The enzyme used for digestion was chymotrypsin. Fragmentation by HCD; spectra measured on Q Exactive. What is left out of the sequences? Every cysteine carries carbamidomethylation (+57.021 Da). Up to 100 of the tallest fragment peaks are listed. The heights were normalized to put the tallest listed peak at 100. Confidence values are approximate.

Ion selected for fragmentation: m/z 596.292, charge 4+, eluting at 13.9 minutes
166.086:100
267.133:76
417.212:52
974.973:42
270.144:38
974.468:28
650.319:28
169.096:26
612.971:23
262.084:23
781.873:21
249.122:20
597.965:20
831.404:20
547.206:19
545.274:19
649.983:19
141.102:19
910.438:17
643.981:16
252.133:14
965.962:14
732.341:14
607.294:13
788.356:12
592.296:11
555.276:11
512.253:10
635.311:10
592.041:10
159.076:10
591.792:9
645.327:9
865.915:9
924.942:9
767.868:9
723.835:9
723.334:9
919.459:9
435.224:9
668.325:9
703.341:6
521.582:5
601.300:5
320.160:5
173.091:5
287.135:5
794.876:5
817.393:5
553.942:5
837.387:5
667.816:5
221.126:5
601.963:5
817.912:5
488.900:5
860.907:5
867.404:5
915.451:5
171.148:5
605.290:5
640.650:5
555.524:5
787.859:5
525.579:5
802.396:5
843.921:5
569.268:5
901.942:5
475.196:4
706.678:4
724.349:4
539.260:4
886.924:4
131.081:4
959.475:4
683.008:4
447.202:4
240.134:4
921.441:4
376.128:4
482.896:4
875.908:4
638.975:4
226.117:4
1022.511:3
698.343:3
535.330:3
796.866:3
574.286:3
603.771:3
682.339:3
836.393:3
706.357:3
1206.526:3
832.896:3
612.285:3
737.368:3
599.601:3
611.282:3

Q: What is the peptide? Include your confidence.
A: TCNVKARSCEKEVVSAQPATF
Certainty: 99%
Lower-ranked matches: none

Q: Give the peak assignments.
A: 131.08 -> internal SA-CO, 141.10 -> internal PA-CO, 159.08 -> internal SA, 166.09 -> y1, 169.10 -> internal PA, 173.09 -> internal AT, 226.12 -> internal QP, 249.12 -> y2-H2O, 252.13 -> internal PAT-H2O, 262.08 -> b2, 267.13 -> y2, 270.14 -> internal PAT, 287.14 -> internal SAQ, 320.16 -> y3-H2O, 376.13 -> b3, 417.21 -> y4-H2O, 435.22 -> y4, 447.20 -> a4, 475.20 -> b4, 521.58 -> b13(3+), 545.27 -> y5-H2O, 591.79 -> prec-H2O(4+), 592.04 -> prec-NH3(4+), 592.30 -> prec-NH3(4+)+i, 603.77 -> b10(2+), 607.29 -> b16(3+), 649.98 -> b17(3+), 650.32 -> b17(3+)+i, 667.82 -> b11(2+), 682.34 -> b18(3+), 703.34 -> y7-H2O, 723.33 -> b12-H2O(2+), 723.84 -> b12-NH3(2+), 724.35 -> y13-H2O(2+), 732.34 -> b12(2+), 767.87 -> y14-H2O(2+), 781.87 -> b13(2+), 802.40 -> y8-H2O, 831.40 -> b14(2+), 865.92 -> b15-H2O(2+), 901.94 -> b16-NH3(2+), 910.44 -> b16(2+), 965.96 -> b17-NH3(2+), 974.47 -> b17(2+), 974.97 -> b17(2+)+i, 1206.53 -> b10

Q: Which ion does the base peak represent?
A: m/z 166.086, ion y1, the last residue (F), charge 1+.